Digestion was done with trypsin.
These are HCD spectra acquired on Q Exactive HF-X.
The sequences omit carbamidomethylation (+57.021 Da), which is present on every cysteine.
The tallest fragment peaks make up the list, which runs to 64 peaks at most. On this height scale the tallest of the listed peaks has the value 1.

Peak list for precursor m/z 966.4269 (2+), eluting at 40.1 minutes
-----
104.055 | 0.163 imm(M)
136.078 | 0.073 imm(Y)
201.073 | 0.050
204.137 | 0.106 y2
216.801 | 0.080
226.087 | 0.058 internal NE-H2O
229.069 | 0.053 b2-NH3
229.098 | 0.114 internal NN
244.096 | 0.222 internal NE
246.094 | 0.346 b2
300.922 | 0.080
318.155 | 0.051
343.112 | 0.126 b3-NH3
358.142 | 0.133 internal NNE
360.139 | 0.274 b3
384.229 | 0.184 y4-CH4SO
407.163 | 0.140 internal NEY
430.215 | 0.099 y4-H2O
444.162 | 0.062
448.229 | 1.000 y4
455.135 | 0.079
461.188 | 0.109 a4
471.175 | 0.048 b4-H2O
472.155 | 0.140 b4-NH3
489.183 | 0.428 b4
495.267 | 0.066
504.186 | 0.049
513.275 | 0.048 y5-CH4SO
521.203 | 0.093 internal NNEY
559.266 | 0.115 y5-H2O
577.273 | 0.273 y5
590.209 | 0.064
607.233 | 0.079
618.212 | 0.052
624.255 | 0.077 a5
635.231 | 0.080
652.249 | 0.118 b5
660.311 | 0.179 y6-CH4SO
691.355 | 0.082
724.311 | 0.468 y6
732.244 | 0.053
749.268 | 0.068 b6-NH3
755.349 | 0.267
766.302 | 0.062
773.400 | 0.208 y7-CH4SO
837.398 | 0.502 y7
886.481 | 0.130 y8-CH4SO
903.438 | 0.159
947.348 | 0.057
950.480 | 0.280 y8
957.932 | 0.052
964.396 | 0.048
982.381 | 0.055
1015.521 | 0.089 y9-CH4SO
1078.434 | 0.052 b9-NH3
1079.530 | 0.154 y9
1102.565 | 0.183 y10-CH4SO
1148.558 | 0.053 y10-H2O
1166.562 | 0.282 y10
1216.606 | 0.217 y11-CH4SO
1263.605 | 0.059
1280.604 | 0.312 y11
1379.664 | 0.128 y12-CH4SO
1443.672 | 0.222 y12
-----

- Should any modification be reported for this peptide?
  Yep: oxidation on M11 and oxidation on M14.

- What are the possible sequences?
  MNNEYNSEIIM(ox)EPM(ox)GK (0.99)

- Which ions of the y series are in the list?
  y2, y4, y5, y6, y7, y8, y9, y10, y11 and y12.

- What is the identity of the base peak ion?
  m/z 448.229 is due to y4, that is, the last 4 residues (PMGK), charge 1+.

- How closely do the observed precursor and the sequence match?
  By calculation the m/z is 966.4128, which means an error of +14.6 ppm.

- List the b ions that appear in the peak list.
  b2, b3, b4 and b5.